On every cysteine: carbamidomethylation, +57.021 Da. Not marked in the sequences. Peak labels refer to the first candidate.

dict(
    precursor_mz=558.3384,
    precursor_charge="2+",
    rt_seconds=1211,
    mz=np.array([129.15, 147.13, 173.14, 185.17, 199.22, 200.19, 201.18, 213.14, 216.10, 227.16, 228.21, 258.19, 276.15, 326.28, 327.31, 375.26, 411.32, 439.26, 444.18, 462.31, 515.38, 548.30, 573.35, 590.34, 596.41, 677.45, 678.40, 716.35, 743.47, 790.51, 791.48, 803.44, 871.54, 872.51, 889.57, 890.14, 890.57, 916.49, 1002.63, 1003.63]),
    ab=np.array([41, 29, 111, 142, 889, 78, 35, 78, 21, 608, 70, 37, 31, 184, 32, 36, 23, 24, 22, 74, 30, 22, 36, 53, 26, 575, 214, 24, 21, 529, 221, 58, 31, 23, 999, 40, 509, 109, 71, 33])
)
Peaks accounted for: 129.15: y1-H2O, 147.13: y1, 199.22: a2, 227.16: b2, 258.19: y2-H2O, 276.15: y2, 326.28: b3, 375.26: y3, 411.32: a4, 439.26: b4, 462.31: y4, 573.35: y5-NH3, 590.34: y5, 677.45: y6, 678.40: y6 13C, 790.51: y7, 791.48: y7 13C, 871.54: y8-H2O, 889.57: y8, 1002.63: y9, 1003.63: y9 13C
Candidates:
- LIVLSQSVEK	99%
Chemical formula: C50H90N12O16 | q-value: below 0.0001 | From protein: Ribosomal protein L7Ae/L30e/S12e/Gadd45 (Nmar_0352, A9A464) | Location: 34-43 | Observed mass: 1114.662 Da

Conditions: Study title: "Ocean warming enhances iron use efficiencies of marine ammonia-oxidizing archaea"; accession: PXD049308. Taxonomy: Nitrosopumilus maritimus SCM1. Experimental condition: strain: SCM1; material: whole cells; medium: trace metal clean medium with 1 mM ammonia. Proteins were cut into peptides with trypsin. Mass spectrometer: Orbitrap Fusion. Expect fragment mass errors of up to 0.5 m/z.